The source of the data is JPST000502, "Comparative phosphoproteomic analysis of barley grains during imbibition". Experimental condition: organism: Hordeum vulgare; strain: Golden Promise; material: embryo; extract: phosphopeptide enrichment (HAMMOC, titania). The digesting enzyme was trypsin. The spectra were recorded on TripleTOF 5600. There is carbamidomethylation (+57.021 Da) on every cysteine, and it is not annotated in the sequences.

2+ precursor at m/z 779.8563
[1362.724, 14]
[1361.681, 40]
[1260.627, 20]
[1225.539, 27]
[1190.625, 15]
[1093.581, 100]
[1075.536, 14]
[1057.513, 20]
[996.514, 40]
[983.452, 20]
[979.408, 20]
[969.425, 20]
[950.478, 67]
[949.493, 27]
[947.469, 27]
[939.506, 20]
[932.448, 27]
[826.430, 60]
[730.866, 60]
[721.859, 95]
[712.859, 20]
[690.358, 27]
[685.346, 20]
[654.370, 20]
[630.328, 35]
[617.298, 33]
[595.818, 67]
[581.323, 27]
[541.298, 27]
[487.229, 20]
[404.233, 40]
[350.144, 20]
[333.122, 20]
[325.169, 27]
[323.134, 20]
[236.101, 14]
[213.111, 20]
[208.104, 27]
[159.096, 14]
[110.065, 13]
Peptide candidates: unassigned
Observed mass: 1557.698 Da